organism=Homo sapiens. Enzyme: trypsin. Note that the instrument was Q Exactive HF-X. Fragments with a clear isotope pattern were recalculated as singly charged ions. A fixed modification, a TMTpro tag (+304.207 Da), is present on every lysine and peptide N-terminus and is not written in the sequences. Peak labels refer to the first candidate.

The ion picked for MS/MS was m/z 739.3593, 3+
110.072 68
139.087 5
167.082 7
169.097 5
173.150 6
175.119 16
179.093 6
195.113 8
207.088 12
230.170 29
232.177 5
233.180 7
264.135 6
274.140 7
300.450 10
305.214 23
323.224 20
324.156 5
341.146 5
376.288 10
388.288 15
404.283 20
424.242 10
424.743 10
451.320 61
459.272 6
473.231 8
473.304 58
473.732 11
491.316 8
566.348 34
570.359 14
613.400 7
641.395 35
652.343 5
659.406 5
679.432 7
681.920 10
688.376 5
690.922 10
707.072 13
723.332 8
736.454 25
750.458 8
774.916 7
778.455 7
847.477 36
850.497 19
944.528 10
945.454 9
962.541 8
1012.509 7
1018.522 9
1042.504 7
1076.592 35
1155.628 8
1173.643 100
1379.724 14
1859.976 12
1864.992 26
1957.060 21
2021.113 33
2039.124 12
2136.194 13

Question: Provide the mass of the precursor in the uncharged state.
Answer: Multiplying (m/z − 1.00728) by 3 gives a neutral mass of 2215.056 Da.

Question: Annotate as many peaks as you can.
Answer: y1+ 451.320, y2+ 566.348, y3+ 679.432, y4+ 736.454, y5+ 850.497, y7+ 1076.592, y8+ 1173.643, b1+ 404.283, y8-H2O+ 1155.628, y10-H3PO4+ 1379.724, b2-H3PO4+ 473.304, b3-H3PO4+ 570.359, b4-H3PO4+ 641.395, b5-H3PO4+ 778.455, b6-H3PO4+ 945.454, b6-H3PO4++ 473.231, b7-H3PO4+ 1042.504, a1+ 376.288, int. PA 169.097, int. PP 195.113, int. PPE 324.156, int. PEN 341.146, imm H 110.072, tag ion 305.214

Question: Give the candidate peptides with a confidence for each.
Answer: VS(ph)PAHS(ph)PPENGLDK
Confidence: 0.99

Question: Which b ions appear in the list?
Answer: b1.

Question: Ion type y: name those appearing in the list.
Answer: y1, y2, y3, y4, y5, y7 and y8.